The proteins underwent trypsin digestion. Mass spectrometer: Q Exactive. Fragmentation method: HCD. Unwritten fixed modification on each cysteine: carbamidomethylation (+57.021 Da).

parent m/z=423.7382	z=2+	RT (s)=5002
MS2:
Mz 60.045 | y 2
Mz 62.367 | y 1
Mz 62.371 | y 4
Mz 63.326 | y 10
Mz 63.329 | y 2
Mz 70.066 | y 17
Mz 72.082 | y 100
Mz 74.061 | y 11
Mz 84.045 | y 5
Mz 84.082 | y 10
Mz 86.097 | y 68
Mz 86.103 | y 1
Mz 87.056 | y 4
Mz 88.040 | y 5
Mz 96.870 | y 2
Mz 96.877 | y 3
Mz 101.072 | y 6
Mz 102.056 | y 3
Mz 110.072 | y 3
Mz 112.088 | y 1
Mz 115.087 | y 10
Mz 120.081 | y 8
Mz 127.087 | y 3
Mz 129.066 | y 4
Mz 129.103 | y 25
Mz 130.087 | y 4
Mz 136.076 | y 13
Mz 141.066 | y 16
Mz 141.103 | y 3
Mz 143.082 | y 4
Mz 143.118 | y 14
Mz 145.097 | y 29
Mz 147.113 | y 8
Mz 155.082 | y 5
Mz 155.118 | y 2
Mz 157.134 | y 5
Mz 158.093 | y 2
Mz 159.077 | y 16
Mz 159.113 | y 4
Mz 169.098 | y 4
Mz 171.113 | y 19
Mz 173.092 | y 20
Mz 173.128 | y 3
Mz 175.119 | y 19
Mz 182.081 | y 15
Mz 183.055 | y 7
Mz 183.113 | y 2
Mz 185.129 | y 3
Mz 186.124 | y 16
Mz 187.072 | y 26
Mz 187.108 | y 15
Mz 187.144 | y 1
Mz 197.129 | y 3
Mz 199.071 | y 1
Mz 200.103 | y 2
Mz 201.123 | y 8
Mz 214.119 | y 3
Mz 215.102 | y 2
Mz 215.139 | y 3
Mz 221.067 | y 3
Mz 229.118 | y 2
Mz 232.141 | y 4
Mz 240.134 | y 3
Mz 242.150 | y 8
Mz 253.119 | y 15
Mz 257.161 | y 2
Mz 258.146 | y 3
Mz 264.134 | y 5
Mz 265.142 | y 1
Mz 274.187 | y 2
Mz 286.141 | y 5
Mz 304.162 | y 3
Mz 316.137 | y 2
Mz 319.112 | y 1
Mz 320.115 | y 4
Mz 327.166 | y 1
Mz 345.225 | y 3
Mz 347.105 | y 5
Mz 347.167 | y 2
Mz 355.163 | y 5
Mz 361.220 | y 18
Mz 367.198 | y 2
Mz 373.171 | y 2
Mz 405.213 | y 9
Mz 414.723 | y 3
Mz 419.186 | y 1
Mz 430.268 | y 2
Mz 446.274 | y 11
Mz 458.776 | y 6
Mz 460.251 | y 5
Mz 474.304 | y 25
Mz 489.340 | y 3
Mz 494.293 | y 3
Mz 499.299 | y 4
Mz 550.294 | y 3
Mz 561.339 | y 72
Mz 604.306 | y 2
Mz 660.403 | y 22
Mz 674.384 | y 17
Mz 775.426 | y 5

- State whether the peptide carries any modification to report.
  No reportable modification.

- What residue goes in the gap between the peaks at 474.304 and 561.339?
  The match is serine (S): gap 87.035, residue mass 87.032.

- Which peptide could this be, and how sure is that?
  ADVSLSVR
Est. probability: 99%
Alternative assignments: none close

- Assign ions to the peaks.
  60.045 imm S
72.082 imm V
86.097 imm L/I
88.040 imm D
112.088 imm R-NH3
158.093 y1-NH3
159.077 a2
159.113 internal VS-CO
169.098 internal VS-H2O
173.128 internal SL-CO
175.119 y1
183.113 internal SL-H2O
187.072 b2
187.108 internal VS
201.123 internal SL
215.102 internal DV
257.161 y2-NH3
258.146 a3
274.187 y2
286.141 b3
355.163 b4-H2O
361.220 y3
373.171 b4
474.304 y4
561.339 y5
660.403 y6
775.426 y7

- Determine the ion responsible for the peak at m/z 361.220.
  m/z 361.220, ion y3, the last 3 residues (SVR), charge 1+.

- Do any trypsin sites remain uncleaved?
  No.

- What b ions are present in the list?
  b2, b3 and b4.